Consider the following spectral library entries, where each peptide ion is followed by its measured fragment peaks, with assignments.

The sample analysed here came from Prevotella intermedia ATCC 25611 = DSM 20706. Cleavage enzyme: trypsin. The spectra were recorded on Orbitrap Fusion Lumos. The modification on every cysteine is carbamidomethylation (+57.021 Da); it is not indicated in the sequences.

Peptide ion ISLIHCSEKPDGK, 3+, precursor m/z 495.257
(110.071 0.14) "immonium H"
(129.102 0.23) "y1-H2O"
(130.086 0.06) "y1-NH3"
(136.076 0.03)
(147.113 0.13) "y1"
(166.061 0.04)
(171.149 0.13)
(173.128 0.26) "a2"
(186.124 0.04) "y2-H2O"
(197.092 0.04)
(199.144 0.03)
(199.180 0.05)
(201.123 0.27) "b2"
(204.134 0.32) "y2"
(213.087 0.05) "int PD"
(225.087 0.04)
(246.181 0.04)
(251.150 0.08) "int IH"
(296.197 0.08) "b3-H2O"
(298.097 0.07) "int HC"
(314.208 0.03) "b3"
(319.162 0.03) "y3"
(364.234 0.06) "int LIH"
(398.203 0.05) "y4-H2O"
(416.214 0.29) "y4"
(423.272 0.05)
(428.552 0.03) "y11+++"
(451.266 0.10) "int SLIH"
(457.563 0.05) "y12+++"
(460.711 0.04) "y8++"
(465.193 0.04)
(482.224 0.03)
(514.170 0.03) "int HCSE"
(520.235 0.08) "y9-H2O++"
(529.240 0.79) "y9++"
(544.309 0.07) "y5"
(549.278 0.06)
(576.776 0.03) "y10-H2O++"
(581.294 0.03)
(584.278 0.04)
(585.782 0.29) "y10++"
(611.296 0.04)
(621.793 0.05)
(637.354 0.06)
(642.266 0.06)
(642.324 0.28) "y11++"
(668.324 0.03)
(676.835 0.15) "y12-H2O++"
(678.322 0.07)
(685.840 1.00) "y12++"
(717.286 0.05)
(744.357 0.06)
(760.383 0.15) "y7"
(765.451 0.05)
(777.344 0.05)
(793.347 0.29)
(827.371 0.05)
(854.346 0.05)
(892.412 0.04)
(902.402 0.05) "y8-H2O"
(920.413 0.35) "y8"
(955.466 0.07)
(1057.472 0.19) "y9"
(1167.542 0.07)
Estimated confidence: 0.99

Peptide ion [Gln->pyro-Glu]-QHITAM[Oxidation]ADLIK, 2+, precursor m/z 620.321
(86.096 0.16) "immonium L/I"
(110.071 0.06) "immonium H"
(120.080 0.27)
(129.102 0.15) "y1-H2O"
(130.086 0.09) "y1-NH3"
(136.075 0.13)
(147.112 0.22) "y1"
(179.457 0.03)
(180.927 0.03)
(185.165 0.13)
(199.181 0.04)
(213.159 0.03)
(215.139 0.05) "int IT"
(221.103 0.22) "a2"
(228.134 0.05)
(235.108 0.06)
(248.161 0.04)
(249.098 1.00) "b2"
(260.196 0.08) "y2"
(292.129 0.06)
(309.481 0.04)
(310.176 0.08)
(334.187 0.07) "a3"
(362.182 0.26) "b3"
(373.280 0.06) "y3"
(374.119 0.04)
(393.175 0.04)
(445.219 0.13) "b4-H2O"
(463.229 0.13) "b4"
(516.256 0.06) "b5-H2O"
(523.628 0.04)
(534.269 0.09) "b5"
(547.324 0.04)
(559.345 0.07) "y5"
(588.321 0.11) "precursor-CH4SO++"
(611.314 0.06) "precursor-H2O++"
(617.303 0.04) "b6-CH4SO"
(642.381 0.05) "y6-CH4SO"
(660.412 0.03)
(682.307 0.03)
(706.380 0.06) "y6"
(713.420 0.12) "y7-CH4SO"
(765.438 0.10)
(777.417 0.16) "y7"
(784.940 0.05)
(814.467 0.22) "y8-CH4SO"
(844.487 0.05)
(845.490 0.13)
(867.366 0.17) "b8"
(878.464 0.35) "y8"
(897.499 0.08)
(907.458 0.04)
(910.448 0.03)
(927.550 0.12) "y9-CH4SO"
(946.541 0.09)
(962.442 0.04) "b9-H2O"
(979.432 0.03)
(980.443 0.10) "b9"
(991.550 0.11) "y9"
(992.541 0.04)
(1025.482 0.07)
(1026.476 0.08)
(1093.537 0.05) "b10"
(1170.517 0.04)
Estimated confidence: 0.99